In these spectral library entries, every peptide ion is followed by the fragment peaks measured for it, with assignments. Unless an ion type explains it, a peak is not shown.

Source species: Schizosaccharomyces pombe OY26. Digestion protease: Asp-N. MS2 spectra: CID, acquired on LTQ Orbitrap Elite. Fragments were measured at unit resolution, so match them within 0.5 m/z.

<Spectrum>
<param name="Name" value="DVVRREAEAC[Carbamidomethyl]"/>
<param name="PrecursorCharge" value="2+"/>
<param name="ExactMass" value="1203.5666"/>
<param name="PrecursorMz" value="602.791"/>
<mass_to_charge>178.97 187.09 215.20 250.03 442.25 470.16 478.46 514.07 545.46 735.32 736.28 738.48 739.41 809.47 810.42 938.43 939.47 973.45 974.50 1009.43 1010.47</mass_to_charge>
<i>54 34 23 49 26 95 359 134 999 58 19 43 20 60 18 75 35 30 12 55 20</i>
<annotation>"y1" "a2" "b2" "y2" "a4" "b4" "b8^2" "b9^2" "y9^2" "y6" "y6 13C" "b6-NH3" "b6-NH3 13C" "b7-NH3" "b7-NH3 13C" "b8-NH3" "b8-NH3 13C" "y8-NH3" "y8-NH3 13C" "b9-NH3" "b9-NH3 13C"</annotation>
</Spectrum>
P(correct): 0.99

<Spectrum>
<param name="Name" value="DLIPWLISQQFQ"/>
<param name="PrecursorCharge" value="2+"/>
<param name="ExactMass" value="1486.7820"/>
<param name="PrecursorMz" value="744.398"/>
<mass_to_charge>229.12 342.19 422.07 607.32 619.30 625.53 626.42 637.29 638.35 710.42 750.39 833.59 851.46 852.47 863.44 1066.69 1146.60 1147.69 1194.72 1341.73</mass_to_charge>
<i>41 104 57 41 34 124 14 775 29 46 37 23 999 57 182 27 776 65 41 61</i>
<annotation>"b2" "b3" "y3" "b5-H2O" "y5-H2O" "b5" "b5 13C" "y5" "y5 13C" "a6" "y6" "b7-H2O" "b7" "b7 13C" "y7" "b9" "y9" "y9 13C" "b10" "b11"</annotation>
</Spectrum>
P(correct): 0.99

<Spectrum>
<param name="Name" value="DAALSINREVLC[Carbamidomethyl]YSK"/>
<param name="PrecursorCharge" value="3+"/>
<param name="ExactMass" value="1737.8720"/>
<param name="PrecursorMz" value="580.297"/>
<mass_to_charge>187.06 258.07 371.19 641.53 670.31 671.38 685.05 741.50 769.36 777.06</mass_to_charge>
<i>62 97 47 175 104 53 999 612 26 674</i>
<annotation>"b2" "b3" "b4" "y10^2" "y5" "y5 13C" "y11^2" "y12^2" "y6" "y13^2"</annotation>
</Spectrum>
P(correct): 0.99

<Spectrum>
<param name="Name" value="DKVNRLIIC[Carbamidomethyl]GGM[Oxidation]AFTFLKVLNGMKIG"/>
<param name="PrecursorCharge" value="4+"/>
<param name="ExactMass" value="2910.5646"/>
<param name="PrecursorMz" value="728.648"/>
<mass_to_charge>619.48 770.40 796.53 831.67 839.44 840.39 847.13 872.14 952.76 959.61 977.23 980.91 1037.29</mass_to_charge>
<i>239 357 398 901 728 364 356 711 381 268 751 999 700</i>
<annotation>"y6" "y14^2" "b14^2" "y8" "b7" "b7 13C" "b15^2" "y16^2" "b8" "y9" "b17^2" "y18^2" "y19^2"</annotation>
</Spectrum>
P(correct): 0.99